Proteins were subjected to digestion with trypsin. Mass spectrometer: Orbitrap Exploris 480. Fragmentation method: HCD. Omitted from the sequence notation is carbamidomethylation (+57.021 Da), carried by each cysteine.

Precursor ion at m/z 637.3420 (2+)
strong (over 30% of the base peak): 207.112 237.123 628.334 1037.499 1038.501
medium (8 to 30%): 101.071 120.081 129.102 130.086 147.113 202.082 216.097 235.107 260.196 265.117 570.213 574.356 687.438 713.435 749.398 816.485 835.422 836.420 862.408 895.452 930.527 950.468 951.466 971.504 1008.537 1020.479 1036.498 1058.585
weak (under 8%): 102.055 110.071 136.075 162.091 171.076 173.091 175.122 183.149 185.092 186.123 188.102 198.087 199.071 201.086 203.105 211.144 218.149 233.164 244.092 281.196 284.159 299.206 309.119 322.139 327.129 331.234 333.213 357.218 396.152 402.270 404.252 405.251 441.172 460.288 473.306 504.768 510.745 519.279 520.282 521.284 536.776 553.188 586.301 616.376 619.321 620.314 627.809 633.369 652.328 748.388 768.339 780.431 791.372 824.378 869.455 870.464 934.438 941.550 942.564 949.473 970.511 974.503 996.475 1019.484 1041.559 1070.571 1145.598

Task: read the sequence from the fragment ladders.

Converting the precursor at m/z 637.3420 (2+) to neutral mass gives 1272.669 Da.

y ladder, read from the C-terminal end, beginning with water plus a proton (19.018):
y1 147.113: +128.095 = K
y2 260.196: +113.083 = L/I
y3 331.234: +71.038 = A
y4 402.270: +71.036 = A
y5 473.306: +71.036 = A
y6 574.356: +101.050 = T
y7 687.438: +113.082 = L/I
y8 816.485: +129.047 = E
y9 930.527: +114.042 = N
y10 1058.585: +128.058 = Q
Last y -> MH+ (whole peptide): 215.09 = tentatively N + T, or Q + S, order unknown

Partial sequence: [215.09 Da]QNELTAAALK. Leu and Ile weigh the same, so both are written L.

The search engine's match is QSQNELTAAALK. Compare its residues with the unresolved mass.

The gap of 215.09 is QS, calculated 215.091.
The peptide's calculated mass is 1272.667 Da.

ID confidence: confident, 99%
Peak identities:
101.071  a1
102.055  E immonium
129.102  y1-H2O
130.086  y1-NH3
147.113  y1
188.102  a2
198.087  b2-H2O
199.071  b2-NH3
216.097  b2
260.196  y2
327.129  b3-NH3
331.234  y3
402.270  y4
441.172  b4-NH3
473.306  y5
521.284  y10-NH3++
570.213  b5-NH3
574.356  y6
628.334  precursor-H2O++
687.438  y7
816.485  y8
930.527  y9
996.475  b10-H2O
1041.559  y10-NH3
1058.585  y10
Further peaks fit a co-eluting peptide: STGKDYTAEEDPGVVSVR, 3+, precursor 637.30. Ions: y4 460.288, y6 616.376, y7 713.435, b8 824.378